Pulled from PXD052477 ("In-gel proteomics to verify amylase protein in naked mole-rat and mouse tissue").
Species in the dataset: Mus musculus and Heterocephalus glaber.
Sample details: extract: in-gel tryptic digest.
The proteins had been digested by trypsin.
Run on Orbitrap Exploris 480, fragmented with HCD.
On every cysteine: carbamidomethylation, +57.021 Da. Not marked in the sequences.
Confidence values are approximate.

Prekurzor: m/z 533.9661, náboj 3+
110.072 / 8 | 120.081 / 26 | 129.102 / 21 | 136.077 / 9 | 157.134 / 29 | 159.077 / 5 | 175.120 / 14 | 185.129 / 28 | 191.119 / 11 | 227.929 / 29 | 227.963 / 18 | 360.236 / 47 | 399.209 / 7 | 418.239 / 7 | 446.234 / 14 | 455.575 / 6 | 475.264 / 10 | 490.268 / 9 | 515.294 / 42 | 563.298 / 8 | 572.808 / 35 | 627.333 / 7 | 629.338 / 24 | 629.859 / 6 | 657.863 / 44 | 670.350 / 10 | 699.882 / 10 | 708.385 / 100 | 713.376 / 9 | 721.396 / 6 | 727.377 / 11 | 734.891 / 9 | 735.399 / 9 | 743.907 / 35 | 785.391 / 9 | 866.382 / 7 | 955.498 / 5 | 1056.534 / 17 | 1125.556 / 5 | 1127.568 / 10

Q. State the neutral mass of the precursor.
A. The neutral mass is 1598.876 Da, from (m/z − 1.00728) × 3.

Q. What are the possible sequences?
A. {"LATGLDGVRIEN[Deamidated]KGR": 0.99}

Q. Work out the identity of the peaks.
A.
m/z 708.385: y13++
m/z 360.236: y3+
m/z 657.863: y12++
m/z 515.294: y9++
m/z 743.907: y14++
m/z 572.808: y10++
m/z 157.134: a2+
m/z 185.129: b2+
m/z 175.120: y1+
m/z 475.264: y4+
m/z 1127.568: y10-NH3+
m/z 699.882: y13-NH3++
m/z 735.399: y14-NH3++
m/z 734.891: y14-H2O++
m/z 159.077: TG internal

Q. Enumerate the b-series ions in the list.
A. b2.

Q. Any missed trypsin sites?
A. The count is 2, after R9 and K13.

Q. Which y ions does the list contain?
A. y1, y3, y4, y9, y10, y12, y13 and y14.

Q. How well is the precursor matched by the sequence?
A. Calc. m/z 533.9653, error +1.5 ppm.